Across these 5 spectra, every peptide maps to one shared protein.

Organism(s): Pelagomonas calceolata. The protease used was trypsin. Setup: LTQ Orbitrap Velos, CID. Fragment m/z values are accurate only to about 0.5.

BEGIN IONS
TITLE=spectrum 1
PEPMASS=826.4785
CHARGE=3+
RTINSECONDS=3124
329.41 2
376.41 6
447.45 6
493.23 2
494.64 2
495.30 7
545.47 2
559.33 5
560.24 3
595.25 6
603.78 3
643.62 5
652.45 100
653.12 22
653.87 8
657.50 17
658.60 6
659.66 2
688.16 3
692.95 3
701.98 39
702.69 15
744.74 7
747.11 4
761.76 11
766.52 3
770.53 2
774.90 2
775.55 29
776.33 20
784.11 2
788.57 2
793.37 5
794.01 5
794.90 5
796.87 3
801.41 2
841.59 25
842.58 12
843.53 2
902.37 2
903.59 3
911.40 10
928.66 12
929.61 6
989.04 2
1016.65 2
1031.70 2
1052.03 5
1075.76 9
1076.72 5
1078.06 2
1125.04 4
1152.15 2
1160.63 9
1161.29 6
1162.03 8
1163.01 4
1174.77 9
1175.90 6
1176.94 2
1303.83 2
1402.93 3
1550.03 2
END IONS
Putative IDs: {"[+229.1629]-SVSK[+229.1629]EQADVFSPSPLAK[+229.1629]": "99%"}
Peak labels:
| m/z | ion |
|---|---|
| 376.41 | y1 |
| 447.45 | y2 |
| 657.50 | y4 |
| 329.41 | y4++ |
| 841.59 | y6 |
| 928.66 | y7 |
| 1075.76 | y8 |
| 1174.77 | y9 |
| 1031.70 | y15++ |
| 1303.83 | b8 |
| 652.45 | b8++ |
| 1402.93 | b9 |
| 701.98 | b9++ |
| 1550.03 | b10 |
| 775.55 | b10++ |
| 911.40 | b13++ |
| 643.62 | b8-H2O++ |
| 692.95 | b9-H2O++ |
| 766.52 | b10-H2O++ |
| 658.60 | y4 M+1 |
| 842.58 | y6 M+1 |
| 929.61 | y7 M+1 |
| 1076.72 | y8 M+1 |
| 1175.90 | y9 M+1 |

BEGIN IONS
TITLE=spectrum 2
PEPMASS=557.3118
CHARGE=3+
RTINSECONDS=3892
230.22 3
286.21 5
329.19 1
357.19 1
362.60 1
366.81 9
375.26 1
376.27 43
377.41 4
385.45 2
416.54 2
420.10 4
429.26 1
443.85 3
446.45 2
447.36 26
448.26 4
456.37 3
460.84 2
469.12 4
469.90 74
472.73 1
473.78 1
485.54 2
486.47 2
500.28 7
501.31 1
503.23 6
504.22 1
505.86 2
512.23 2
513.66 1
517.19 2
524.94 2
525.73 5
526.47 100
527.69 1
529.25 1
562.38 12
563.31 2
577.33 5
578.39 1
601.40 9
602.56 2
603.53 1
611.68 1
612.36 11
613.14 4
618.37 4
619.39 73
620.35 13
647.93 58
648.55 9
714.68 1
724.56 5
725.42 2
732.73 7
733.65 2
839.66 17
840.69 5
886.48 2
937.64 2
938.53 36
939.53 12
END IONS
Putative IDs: {"[+229.1629]-EFAFDVLGDAK[+229.1629]": "99%"}
Peak labels:
| m/z | ion |
|---|---|
| 376.27 | y1 |
| 447.36 | y2 |
| 562.38 | y3 |
| 619.39 | y4 |
| 366.81 | y5++ |
| 577.33 | b3 |
| 724.56 | b4 |
| 938.53 | b6 |
| 469.90 | b6++ |
| 526.47 | b7++ |
| 612.36 | b9++ |
| 647.93 | b10++ |
| 601.40 | y4-H2O |
| 377.41 | y1 M+1 |
| 448.26 | y2 M+1 |
| 563.31 | y3 M+1 |
| 578.39 | b3 M+1 |
| 602.56 | y4-H2O M+1 |
| 620.35 | y4 M+1 |
| 725.42 | b4 M+1 |
| 939.53 | b6 M+1 |

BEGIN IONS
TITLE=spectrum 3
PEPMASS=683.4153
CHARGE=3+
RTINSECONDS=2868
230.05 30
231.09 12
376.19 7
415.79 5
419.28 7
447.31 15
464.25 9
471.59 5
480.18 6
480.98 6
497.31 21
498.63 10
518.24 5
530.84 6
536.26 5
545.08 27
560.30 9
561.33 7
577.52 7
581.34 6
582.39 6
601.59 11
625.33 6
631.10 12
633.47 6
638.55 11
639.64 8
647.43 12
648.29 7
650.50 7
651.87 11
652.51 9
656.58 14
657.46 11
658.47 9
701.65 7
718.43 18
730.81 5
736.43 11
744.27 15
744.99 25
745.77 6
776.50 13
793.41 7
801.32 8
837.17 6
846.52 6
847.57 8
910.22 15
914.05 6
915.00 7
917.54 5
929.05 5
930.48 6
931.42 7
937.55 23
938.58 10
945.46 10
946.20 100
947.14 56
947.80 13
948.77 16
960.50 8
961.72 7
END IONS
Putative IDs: {"[+229.1629]-SK[+229.1629]REELEASLAK[+229.1629]": "99%"}
Peak labels:
| m/z | ion |
|---|---|
| 376.19 | y1 |
| 447.31 | y2 |
| 560.30 | y3 |
| 647.43 | y4 |
| 718.43 | y5 |
| 847.57 | y6 |
| 960.50 | y7 |
| 601.59 | b6++ |
| 744.99 | b9++ |
| 497.31 | b9+++ |
| 837.17 | b11++ |
| 545.08 | b5++ or y8++ |
| 648.29 | y4 M+1 |

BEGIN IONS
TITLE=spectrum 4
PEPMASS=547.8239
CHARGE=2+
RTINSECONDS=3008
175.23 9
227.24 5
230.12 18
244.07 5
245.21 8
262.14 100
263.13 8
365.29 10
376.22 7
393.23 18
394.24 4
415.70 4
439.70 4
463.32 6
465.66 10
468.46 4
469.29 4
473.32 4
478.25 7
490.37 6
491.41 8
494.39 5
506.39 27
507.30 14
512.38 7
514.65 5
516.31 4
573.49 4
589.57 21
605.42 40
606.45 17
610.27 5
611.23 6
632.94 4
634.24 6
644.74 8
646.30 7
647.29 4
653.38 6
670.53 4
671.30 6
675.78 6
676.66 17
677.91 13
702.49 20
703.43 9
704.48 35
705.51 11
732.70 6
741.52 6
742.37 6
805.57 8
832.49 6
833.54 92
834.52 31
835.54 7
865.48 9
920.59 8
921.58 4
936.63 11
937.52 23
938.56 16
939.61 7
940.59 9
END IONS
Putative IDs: {"[+229.1629]-YLVVESR": "98%"}
Peak labels:
| m/z | ion |
|---|---|
| 175.23 | y1 |
| 262.14 | y2 |
| 490.37 | y4 |
| 702.49 | y6 |
| 393.23 | b1 |
| 506.39 | b2 |
| 605.42 | b3 |
| 704.48 | b4 |
| 833.54 | b5 |
| 920.59 | b6 |
| 245.21 | y2-NH3 |
| 473.32 | y4-NH3 |
| 365.29 | a1 |
| 805.57 | a5 |
| 394.24 | b1 M+1 |
| 606.45 | b3 M+1 |
| 703.43 | y6 M+1 |
| 705.51 | b4 M+1 |
| 834.52 | b5 M+1 |
| 921.58 | b6 M+1 |

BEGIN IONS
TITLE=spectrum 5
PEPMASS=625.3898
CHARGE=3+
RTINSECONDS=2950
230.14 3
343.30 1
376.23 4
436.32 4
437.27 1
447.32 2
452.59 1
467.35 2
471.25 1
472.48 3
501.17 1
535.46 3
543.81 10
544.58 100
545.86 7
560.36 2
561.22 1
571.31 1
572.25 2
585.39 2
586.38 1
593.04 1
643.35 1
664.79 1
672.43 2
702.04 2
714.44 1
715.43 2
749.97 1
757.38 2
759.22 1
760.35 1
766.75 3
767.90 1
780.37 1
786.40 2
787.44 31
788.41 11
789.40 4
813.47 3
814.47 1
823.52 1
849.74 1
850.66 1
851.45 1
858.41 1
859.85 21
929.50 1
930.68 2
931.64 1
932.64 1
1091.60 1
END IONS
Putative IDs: {"[+229.1629]-LELSDPSK[+229.1629]VAK[+229.1629]": "99%"}
Peak labels:
| m/z | ion |
|---|---|
| 376.23 | y1 |
| 544.58 | y6++ |
| 766.75 | y10++ |
| 472.48 | b2 |
| 787.44 | b5 |
| 535.46 | y6-H2O++ |
| 757.38 | y10-H2O++ |
| 788.41 | b5 M+1 |

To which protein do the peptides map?
Acetyl-CoA carboxylase (PCAL00307_LOCUS13123, A0A7S4E955).